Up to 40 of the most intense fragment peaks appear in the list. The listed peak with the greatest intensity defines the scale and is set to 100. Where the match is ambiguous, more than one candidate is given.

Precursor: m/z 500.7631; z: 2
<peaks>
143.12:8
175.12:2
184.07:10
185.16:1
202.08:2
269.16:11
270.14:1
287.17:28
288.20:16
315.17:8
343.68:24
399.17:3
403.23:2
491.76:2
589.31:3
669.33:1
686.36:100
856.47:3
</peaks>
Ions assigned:
175.12,y1 +R
288.20,y2 +I
403.23,y3 +D
589.31,y4 +W
686.36,y5 +P
343.68,y5²⁺
856.47,y7 +GI
202.08,b3 +GSG
315.17,b4 +I
669.33,y5-NH3
184.07,b3-H2O
287.17,a4
491.76,parent-H2O²⁺
399.17,int. PWD
Shortlist:
1) GSGIPWDIR | near certain, 99%
Modified residues: none; Calculated mass: 999.5138 Da; Bonds covered: 7 of 8; Neutral mass: 999.512 Da

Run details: Species listed for the study: Yarrowia lipolytica and Rhodotorula toruloides. Sample conditions: strain: IFO0880; material: cells; method: label-free data-dependent acquisition, Orbitrap Fusion Lumos. Protein digestion was performed with trypsin. Which fragmentation method? HCD.